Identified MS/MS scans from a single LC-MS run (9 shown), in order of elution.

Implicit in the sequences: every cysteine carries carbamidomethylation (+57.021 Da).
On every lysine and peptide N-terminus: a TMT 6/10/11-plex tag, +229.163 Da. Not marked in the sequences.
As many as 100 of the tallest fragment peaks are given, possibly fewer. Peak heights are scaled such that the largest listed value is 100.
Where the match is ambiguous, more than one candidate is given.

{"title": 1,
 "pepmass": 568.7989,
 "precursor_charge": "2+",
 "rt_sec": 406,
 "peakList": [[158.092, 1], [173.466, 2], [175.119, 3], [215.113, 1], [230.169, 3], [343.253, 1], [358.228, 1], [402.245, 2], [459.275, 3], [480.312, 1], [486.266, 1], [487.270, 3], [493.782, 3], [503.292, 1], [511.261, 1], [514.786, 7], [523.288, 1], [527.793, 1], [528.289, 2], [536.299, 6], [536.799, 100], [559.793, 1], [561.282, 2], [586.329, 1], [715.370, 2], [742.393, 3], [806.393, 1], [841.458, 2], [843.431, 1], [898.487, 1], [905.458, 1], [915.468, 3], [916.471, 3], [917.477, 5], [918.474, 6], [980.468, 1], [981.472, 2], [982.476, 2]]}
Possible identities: {"QEM[Oxidation]TAVGR": 0.90}
Intensity explained: 72%
Labelled peaks: parent-CH4SO^2 (536.799), cleaved tag (230.169), b2 (487.270), a2 (459.275), y1 (175.119), b5-CH4SO (742.393), y7-CH4SO (715.370), b6-CH4SO (841.458), y4 (402.245), b1 (358.228), y6-CH4SO (586.329), y5-NH3 (486.266), b7-CH4SO (898.487), parent-H2O^2 (559.793), b6 (905.458), y2-NH3 (215.113), b5 (806.393), y5 (503.292), y1-NH3 (158.092)

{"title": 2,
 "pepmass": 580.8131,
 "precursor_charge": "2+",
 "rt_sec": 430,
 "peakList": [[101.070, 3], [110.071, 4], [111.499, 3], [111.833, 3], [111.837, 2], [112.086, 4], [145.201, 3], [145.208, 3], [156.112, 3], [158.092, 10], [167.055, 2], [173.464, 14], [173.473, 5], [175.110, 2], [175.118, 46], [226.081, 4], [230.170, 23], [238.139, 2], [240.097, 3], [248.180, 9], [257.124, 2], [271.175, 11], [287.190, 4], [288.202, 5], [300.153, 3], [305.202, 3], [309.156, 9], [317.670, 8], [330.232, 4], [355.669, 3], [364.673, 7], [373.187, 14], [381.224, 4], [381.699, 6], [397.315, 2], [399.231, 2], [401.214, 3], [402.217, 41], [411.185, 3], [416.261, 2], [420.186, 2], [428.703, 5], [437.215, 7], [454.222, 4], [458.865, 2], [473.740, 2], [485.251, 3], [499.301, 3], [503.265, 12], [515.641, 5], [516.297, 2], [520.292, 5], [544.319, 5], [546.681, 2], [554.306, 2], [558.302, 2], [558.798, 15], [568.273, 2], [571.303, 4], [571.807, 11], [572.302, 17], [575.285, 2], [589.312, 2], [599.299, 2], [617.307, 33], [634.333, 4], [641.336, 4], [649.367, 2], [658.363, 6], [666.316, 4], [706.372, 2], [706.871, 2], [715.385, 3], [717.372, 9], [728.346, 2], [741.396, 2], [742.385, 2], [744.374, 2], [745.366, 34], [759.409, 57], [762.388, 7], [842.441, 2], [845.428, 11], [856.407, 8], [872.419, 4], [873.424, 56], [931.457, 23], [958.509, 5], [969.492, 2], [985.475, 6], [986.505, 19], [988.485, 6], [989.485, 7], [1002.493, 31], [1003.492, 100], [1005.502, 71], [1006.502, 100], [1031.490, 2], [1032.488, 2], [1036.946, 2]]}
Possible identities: {"GDTNQQIR": 0.99}
Intensity explained: 43%
Labelled peaks: y6 (759.409), b6 (873.424), y1 (175.118), b2 (402.217), b5 (745.366), b4 (617.307), cleaved tag (230.170), b7 (986.505), parent-NH3^2 (572.302), b3 (503.265), parent-H2O^2 (571.807), y2-NH3 (271.175), a6 (845.428), y1-NH3 (158.092), a5 (717.372), y5 (658.363), a7 (958.509), y2 (288.202), y4 (544.319), b1 (287.190), y5-NH3 (641.336), immonium R-NH3 (112.086), immonium Q (101.070), b3-H2O (485.251), y3 (416.261), a4 (589.312), b5-NH3 (728.346), y6-H2O (741.396), b4-H2O (599.299), y6-NH3 (742.385), y3-NH3 (399.231)

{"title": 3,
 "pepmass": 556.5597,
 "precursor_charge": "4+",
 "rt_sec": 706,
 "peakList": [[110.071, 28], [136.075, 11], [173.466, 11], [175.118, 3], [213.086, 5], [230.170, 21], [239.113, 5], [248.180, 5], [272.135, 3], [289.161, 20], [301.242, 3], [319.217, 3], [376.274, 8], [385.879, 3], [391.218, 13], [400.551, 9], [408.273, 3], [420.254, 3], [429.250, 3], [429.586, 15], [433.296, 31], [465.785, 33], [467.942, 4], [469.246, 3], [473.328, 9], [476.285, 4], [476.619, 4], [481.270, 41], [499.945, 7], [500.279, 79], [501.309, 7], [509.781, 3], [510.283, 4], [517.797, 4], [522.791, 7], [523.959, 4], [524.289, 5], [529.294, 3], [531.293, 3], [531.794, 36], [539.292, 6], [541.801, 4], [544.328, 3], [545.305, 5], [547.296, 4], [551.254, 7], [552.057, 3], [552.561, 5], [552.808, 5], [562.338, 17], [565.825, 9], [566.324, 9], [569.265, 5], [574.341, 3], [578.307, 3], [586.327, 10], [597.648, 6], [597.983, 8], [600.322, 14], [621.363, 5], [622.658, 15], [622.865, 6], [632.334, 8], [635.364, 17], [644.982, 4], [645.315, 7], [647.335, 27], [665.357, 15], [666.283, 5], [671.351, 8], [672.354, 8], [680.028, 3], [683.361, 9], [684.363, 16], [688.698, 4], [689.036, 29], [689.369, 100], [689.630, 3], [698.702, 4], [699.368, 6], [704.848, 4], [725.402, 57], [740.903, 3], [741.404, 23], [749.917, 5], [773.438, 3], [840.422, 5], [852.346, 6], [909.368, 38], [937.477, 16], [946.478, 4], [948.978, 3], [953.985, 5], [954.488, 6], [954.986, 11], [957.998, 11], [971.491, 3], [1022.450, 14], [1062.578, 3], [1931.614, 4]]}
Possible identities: {"VKEDAERPDYEGK": 0.99}
Intensity explained: 39%
Labelled peaks: b9^3 (500.279), y4 (725.402), b4^2 (465.785), y2 (433.296), y9^2 (647.335), b9-NH3^2 (741.404), cleaved tag (230.170), b7-NH3^2 (635.364), y3 (562.338), y6 (937.477), b7^3 (429.586), immonium Y (136.075), b6^2 13C (566.324), b6^2 (565.825), b11^3 13C (597.983), y1 (376.274), y12^3 (632.334), b5^2 (501.309), b11^3 (597.648), y5 (840.422), b9^2 (749.917), y10^2 (704.848), y7^2 (547.296), y6^2 (469.246), b3^2 (408.273), y3-H2O (544.328), a1 (301.242), b9-H2O^2 (740.903), parent-H2O^4 (552.057)

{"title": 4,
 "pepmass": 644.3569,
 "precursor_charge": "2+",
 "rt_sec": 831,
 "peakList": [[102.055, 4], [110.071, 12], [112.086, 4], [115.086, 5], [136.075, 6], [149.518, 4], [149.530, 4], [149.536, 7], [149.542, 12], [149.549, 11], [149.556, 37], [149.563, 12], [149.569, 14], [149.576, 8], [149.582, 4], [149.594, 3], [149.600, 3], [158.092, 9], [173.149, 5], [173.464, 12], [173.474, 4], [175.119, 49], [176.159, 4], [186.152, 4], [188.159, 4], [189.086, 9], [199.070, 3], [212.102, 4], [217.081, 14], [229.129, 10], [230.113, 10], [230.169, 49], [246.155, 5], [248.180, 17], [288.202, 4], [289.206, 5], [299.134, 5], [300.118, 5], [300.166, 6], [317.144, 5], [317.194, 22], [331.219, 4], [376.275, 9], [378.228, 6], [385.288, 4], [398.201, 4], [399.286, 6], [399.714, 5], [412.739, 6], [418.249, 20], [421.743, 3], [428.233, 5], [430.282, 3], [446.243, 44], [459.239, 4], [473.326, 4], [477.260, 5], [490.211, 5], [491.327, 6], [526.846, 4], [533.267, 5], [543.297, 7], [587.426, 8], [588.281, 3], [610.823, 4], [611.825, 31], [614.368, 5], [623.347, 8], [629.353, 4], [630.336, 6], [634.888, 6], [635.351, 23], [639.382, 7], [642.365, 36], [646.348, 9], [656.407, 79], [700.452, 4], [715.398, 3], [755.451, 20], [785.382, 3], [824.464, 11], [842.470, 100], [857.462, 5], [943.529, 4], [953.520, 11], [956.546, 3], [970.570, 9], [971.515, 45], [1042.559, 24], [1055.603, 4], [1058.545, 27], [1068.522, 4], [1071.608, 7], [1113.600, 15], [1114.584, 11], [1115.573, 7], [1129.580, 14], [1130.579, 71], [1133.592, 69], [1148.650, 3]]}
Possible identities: {"SEPVLSEAAR": 0.99}
Intensity explained: 44%
Labelled peaks: b6 (842.470), y1 (175.119), cleaved tag (230.169), b7 (971.515), b2 (446.243), b4 (642.365), b8 (1042.559), parent-H2O^2 (635.351), y3 (317.194), b5 (755.451), a2 (418.249), b9 (1113.600), b7-H2O (953.520), b6-H2O (824.464), y2-NH3 (229.129), y1-NH3 (158.092), y6 (646.348), b3 (543.297), y3-NH3 (300.166), y8-H2O^2 (412.739), y9-H2O^2 (477.260), y5 (533.267), a4 (614.368), y2 (246.155), a1 (289.206), b2-H2O (428.233), immonium R-NH3 (112.086), immonium E (102.055), a7 (943.529), y8^2 (421.743)

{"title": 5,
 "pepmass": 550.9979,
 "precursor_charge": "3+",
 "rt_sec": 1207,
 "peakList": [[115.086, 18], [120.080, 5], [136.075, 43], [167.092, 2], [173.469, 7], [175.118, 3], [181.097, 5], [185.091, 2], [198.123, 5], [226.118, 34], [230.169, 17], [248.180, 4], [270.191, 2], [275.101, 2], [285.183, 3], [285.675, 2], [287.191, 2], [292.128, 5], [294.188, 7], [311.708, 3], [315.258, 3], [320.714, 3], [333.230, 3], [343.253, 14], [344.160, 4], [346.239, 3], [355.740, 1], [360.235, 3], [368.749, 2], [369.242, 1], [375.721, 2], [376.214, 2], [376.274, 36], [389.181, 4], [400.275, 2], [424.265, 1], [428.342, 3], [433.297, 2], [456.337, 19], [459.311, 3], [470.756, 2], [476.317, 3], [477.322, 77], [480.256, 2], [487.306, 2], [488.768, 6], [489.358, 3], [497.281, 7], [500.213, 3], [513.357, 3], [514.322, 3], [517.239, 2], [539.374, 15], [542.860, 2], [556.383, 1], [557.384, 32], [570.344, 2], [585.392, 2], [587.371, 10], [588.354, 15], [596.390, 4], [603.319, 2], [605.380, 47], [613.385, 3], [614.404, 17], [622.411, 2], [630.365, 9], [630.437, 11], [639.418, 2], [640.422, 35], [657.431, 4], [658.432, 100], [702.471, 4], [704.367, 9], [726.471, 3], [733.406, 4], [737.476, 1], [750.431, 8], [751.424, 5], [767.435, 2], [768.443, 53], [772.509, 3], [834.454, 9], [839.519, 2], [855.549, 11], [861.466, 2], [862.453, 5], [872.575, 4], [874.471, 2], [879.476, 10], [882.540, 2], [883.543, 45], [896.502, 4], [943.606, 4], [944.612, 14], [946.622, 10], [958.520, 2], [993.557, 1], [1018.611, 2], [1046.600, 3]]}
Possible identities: {"LITTPQYQTK": 0.99}
Intensity explained: 75%
Labelled peaks: b4 (658.432), y2 (477.322), y4 (768.443), y3 (605.380), b6 (883.543), immonium Y (136.075), y1 (376.274), b4-H2O (640.422), internal PQ (226.118), b3 (557.384), b2 (456.337), cleaved tag (230.169), y3-NH3 (588.354), b3-H2O (539.374), b1 (343.253), a4 (630.437), a6 (855.549), y3-H2O (587.371), y5-NH3 (879.476), y4-H2O (750.431), y6^2 (497.281), y3-H2O^2 (294.188), y6-NH3^2 (488.768), internal PQ-CO (198.123), internal QY (292.128), y4-NH3 (751.424), internal PQY (389.181), y5 (896.502), b7 (1046.600), a1 (315.258), a2 (428.342), y2-H2O (459.311), a7 (1018.611), internal PQYQ (517.239), y4-NH3^2 (376.214), y4-H2O^2 (375.721), b5-H2O (737.476), y6 (993.557)

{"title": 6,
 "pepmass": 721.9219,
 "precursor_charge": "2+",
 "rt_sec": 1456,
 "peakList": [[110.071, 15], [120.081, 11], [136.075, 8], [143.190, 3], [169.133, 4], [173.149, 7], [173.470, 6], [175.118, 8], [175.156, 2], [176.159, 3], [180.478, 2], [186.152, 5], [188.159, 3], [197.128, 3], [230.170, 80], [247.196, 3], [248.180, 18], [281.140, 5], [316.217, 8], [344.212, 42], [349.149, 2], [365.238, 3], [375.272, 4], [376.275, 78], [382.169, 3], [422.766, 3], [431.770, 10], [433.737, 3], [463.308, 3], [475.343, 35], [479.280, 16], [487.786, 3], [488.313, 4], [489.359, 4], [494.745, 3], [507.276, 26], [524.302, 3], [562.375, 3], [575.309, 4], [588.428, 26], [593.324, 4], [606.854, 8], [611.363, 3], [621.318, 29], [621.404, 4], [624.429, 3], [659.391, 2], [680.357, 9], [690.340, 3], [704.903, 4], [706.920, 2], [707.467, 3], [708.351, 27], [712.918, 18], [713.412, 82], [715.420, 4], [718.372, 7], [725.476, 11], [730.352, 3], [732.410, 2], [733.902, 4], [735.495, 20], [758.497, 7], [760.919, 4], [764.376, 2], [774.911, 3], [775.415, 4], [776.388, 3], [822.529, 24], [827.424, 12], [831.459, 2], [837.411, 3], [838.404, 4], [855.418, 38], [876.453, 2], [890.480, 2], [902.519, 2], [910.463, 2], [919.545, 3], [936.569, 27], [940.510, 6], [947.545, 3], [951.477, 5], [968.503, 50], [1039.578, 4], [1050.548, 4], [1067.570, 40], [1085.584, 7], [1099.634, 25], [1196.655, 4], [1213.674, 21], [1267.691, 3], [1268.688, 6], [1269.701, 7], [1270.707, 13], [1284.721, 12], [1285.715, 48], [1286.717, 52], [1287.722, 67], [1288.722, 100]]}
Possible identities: {"NYNSFLVK": 0.99}
Intensity explained: 57%
Labelled peaks: parent-NH3^2 (713.412), cleaved tag (230.170), y1 (376.275), b6 (968.503), b1 (344.212), b7 (1067.570), b5 (855.418), y2 (475.343), b3 (621.318), b4 (708.351), y6 (936.569), b2 (507.276), y3 (588.428), y7 (1099.634), y5 (822.529), y4 (735.495), parent-H2O^2 (712.918), a2 (479.280), a5 (827.424), immonium F (120.081), a4 (680.357), immonium Y (136.075), a1 (316.217), a6 (940.510), b6-NH3 (951.477), a3 (593.324), a7 (1039.578), b7-NH3 (1050.548), y6-NH3 (919.545), b5-H2O (837.411), b4-H2O (690.340), internal NSF (349.149)

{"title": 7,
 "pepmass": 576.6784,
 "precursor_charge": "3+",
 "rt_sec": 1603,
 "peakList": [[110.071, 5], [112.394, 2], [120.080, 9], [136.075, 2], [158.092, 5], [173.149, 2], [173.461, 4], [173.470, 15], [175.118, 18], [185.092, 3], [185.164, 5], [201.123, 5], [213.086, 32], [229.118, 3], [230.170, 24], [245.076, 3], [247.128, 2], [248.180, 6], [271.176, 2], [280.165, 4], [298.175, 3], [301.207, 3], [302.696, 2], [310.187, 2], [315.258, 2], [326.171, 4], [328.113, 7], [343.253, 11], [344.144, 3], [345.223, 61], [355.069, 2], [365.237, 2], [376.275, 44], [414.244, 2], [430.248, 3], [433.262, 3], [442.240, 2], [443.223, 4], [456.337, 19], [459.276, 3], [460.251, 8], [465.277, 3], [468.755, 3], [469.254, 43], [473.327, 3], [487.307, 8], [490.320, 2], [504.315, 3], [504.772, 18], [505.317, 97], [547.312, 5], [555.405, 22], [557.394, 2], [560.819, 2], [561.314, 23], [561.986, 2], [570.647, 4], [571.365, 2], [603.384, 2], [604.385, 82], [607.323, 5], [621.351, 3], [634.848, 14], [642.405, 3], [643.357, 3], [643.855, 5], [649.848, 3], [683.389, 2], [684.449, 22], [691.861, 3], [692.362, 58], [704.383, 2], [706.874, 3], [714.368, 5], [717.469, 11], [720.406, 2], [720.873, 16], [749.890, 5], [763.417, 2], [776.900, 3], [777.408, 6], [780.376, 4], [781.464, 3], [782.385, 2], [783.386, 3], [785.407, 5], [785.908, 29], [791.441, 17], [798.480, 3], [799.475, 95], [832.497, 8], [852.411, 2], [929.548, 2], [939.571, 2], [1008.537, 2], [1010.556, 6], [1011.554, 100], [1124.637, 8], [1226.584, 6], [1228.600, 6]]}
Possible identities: {"LIVEDPDIVEK": 0.99}
Intensity explained: 54%
Labelled peaks: b7 (1011.554), y2 (505.317), b5 (799.475), y3 (604.385), y1 (376.275), internal DP (213.086), cleaved tag (230.170), b3 (555.405), b4 (684.449), b2 (456.337), b1 (343.253), y4 (717.469), b8 (1124.637), y5 (832.497), y2-H2O (487.307), internal DPD (328.113), internal VE-CO (201.123), internal PDI (326.171), internal DP-CO (185.092), internal VED (344.144), internal VE (229.118), y6^2 (465.277), b5-H2O (781.464), internal ED (245.076), y6 (929.548), y3^2 (302.696), a1 (315.258)

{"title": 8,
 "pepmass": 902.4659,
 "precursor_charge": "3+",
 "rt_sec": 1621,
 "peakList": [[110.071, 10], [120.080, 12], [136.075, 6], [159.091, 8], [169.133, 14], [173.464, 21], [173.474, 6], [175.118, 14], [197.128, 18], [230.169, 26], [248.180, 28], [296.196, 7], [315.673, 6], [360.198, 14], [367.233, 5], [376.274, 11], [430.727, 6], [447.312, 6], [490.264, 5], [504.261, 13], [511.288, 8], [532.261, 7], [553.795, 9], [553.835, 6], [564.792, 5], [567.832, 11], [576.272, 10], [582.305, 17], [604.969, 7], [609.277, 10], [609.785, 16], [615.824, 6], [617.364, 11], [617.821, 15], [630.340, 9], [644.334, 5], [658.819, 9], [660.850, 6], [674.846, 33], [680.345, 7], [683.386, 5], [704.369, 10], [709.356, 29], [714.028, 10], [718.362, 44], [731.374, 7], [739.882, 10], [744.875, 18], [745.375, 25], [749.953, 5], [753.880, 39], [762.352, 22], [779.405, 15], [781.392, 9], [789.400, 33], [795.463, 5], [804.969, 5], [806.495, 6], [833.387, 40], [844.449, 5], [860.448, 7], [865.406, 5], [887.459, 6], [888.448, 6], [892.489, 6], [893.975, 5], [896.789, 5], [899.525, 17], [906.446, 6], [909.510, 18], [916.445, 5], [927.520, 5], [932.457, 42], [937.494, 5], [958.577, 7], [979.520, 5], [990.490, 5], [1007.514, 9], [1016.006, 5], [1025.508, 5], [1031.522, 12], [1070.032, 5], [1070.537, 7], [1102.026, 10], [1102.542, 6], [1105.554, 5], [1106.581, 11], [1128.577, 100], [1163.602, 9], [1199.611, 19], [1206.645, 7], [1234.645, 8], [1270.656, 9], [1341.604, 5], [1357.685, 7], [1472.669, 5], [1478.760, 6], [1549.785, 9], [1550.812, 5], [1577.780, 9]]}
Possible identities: {"REDVMFVGANSAAPVVAWTDNAR": 0.90}
Intensity explained: 63%
Labelled peaks: y10 (1128.577), b11^2 (718.362), y8 (932.457), y7 (833.387), b12^2 (753.880), b10^2 (674.846), b13^2 (789.400), b11-H2O^2 (709.356), cleaved tag (230.169), b12-H2O^2 13C (745.375), y6 (762.352), y11 (1199.611), b12-H2O^2 (744.875), internal PV (197.128), b8^2 (582.305), b9^2 (617.821), internal PV-CO (169.133), y1 (175.118), y3 (360.198), b6^2 (504.261), y9 (1031.522), immonium F (120.080), b7 (1106.581), y5 (576.272), b13 (1577.780), b6 (1007.514), y12 (1270.656), b8 (1163.602), b7^2 (553.795), b3 (630.340), immonium W (159.091), b9 (1234.645), b5 (860.448), internal PVV (296.196), a9 (1206.645), y13 (1357.685), b5^2 (430.727), b15^2 (887.459), b3^2 (315.673), b6-NH3 (990.490), parent-NH3^3 (896.789), a6 (979.520), y10^2 (564.792), internal APVV (367.233)

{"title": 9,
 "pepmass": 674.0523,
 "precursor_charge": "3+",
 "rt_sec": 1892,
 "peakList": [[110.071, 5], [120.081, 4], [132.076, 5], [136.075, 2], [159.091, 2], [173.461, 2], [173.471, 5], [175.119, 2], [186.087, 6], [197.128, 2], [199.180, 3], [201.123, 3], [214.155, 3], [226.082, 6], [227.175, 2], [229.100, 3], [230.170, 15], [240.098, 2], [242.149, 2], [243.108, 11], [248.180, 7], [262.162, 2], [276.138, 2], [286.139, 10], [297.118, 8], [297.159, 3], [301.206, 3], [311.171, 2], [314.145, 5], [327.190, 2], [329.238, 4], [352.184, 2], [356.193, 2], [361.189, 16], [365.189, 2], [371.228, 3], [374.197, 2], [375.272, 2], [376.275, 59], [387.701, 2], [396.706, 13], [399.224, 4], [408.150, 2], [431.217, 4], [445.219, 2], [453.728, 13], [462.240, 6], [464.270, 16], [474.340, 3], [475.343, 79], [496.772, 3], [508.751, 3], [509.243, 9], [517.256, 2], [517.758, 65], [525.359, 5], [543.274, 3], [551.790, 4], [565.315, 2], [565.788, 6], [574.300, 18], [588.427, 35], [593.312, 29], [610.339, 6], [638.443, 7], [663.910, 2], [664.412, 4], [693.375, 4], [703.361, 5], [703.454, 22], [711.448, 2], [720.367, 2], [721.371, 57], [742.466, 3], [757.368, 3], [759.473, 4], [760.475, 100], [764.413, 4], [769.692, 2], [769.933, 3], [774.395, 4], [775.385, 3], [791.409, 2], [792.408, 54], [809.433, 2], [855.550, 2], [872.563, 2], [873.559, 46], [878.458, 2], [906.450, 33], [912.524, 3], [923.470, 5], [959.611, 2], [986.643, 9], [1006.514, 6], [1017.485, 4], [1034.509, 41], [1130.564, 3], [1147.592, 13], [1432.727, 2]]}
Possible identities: {"AYEQANQLLGDIVK": 0.99}
Intensity explained: 70%
Labelled peaks: y5 (760.475), y2 (475.343), y1 (376.275), b4 (721.371), b5 (792.408), y6 (873.559), b7 (1034.509), y3 (588.427), b6 (906.450), b3 (593.312), y4 (703.454), b2 (464.270), cleaved tag (230.170), b8 (1147.592), internal NQ (243.108), internal LGD (286.139), y7 (986.643), internal AN (186.087), a7 (1006.514), internal QAN (314.145), b4-H2O (703.361), a5 (764.413), a4 (693.375), b5-H2O (774.395), b7-NH3 (1017.485), internal LLGD (399.224), b8-NH3 (1130.564), y12-H2O^2 (769.933), b1 (301.206), y5-H2O (742.466), b5-NH3 (775.385), internal LL-CO (199.180), internal QL-CO (214.155), y6-H2O (855.550), b11 (1432.727), internal QL (242.149), internal LL (227.175), internal NQL (356.193), a6 (878.458), immonium Y (136.075), a3 (565.315)

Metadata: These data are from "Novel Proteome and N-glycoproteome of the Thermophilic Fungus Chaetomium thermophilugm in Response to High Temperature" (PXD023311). The sample analysed here came from Thermochaetoides thermophila. The sample: strain: CGMCC 3.17990; material: mycelium; medium: CCM medium; time: 3 days growth; temperature: 30, 50 and 55 °C mixed in one TMT set; fraction: 6. The peptides come from proteins digested with trypsin. Precursors were fragmented using HCD; instrument: Q Exactive Plus.